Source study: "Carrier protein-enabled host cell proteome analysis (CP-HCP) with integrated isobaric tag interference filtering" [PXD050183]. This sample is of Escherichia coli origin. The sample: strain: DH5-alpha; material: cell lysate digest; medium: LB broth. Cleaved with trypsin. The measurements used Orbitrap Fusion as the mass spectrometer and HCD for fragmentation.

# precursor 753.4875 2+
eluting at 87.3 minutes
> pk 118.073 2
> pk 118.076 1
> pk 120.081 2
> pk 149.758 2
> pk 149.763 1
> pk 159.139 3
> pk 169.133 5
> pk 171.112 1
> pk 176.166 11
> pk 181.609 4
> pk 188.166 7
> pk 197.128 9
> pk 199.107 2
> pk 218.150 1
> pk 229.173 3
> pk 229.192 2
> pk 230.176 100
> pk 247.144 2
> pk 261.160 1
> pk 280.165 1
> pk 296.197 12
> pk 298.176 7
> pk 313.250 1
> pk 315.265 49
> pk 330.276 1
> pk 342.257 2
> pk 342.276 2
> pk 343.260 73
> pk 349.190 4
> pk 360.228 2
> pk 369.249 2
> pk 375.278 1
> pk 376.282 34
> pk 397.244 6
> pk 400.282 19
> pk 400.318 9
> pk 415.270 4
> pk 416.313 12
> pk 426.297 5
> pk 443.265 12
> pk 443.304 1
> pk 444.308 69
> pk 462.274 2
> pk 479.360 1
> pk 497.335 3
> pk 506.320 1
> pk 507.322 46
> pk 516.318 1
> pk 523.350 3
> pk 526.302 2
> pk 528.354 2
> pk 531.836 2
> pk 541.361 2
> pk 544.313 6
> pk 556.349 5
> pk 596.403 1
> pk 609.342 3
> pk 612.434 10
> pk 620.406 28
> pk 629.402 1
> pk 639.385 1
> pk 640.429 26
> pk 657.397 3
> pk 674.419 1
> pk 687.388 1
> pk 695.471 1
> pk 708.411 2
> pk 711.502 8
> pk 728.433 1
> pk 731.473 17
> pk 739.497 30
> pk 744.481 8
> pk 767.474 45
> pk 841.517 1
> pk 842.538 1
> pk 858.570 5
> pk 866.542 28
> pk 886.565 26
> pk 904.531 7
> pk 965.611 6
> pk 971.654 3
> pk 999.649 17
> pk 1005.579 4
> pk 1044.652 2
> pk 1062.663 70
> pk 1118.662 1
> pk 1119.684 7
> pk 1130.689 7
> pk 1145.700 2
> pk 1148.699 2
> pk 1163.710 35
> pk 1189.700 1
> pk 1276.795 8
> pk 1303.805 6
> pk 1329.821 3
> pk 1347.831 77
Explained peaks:
| m/z | ion |
|---|---|
| 376.282 | y1 +K(+229.16) |
| 507.322 | y2 +M |
| 620.406 | y3 +I |
| 767.474 | y4 +F |
| 866.542 | y5 +V |
| 965.611 | y6 +V |
| 1062.663 | y7 +P |
| 531.836 | y7++ |
| 1163.710 | y8 +T |
| 343.260 | b1 +(+229.16)-I |
| 444.308 | b2 +T |
| 541.361 | b3 +P |
| 640.429 | b4 +V |
| 739.497 | b5 +V |
| 886.565 | b6 +F |
| 999.649 | b7 +I |
| 1130.689 | b8 +M |
| 1145.700 | y8-H2O |
| 426.297 | b2-H2O |
| 523.350 | b3-H2O |
| 315.265 | a1 |
| 416.313 | a2 |
| 612.434 | a4 |
| 711.502 | a5 |
| 858.570 | a6 |
| 971.654 | a7 |
| 744.481 | prec-H2O++ |
| 169.133 | int PV-CO |
| 171.112 | int TP-CO |
| 197.128 | int PV |
| 199.107 | int TP |
| 247.144 | int VF |
| 261.160 | int FI |
| 280.165 | int TPV-H2O |
| 296.197 | int PVV |
| 298.176 | int TPV |
| 360.228 | int VFI |
| 397.244 | int TPVV |
| 443.265 | int PVVF |
| 556.349 | int PVVFI |
| 120.081 | immonium F |
Interpretation: (+229.16)-ITPVVFIMK(+229.16), probability 0.99
Modified residues: a TMT 6/10/11-plex tag on the N-terminus and a TMT 6/10/11-plex tag on K9; Formula: C67[13C]8H126N12[15N]2O15S; Monoisotopic mass: 1504.9457 Da; Matched intensity: 67%; Bond coverage: 8 of 8; Protein match: Dihydrolipoyllysine-residue acetyltransferase component of pyruvate dehydrogenase complex (aceF, P06959); Location: 457-465; Observed mass: 1504.960 Da; Order not fixed by the main ion series: none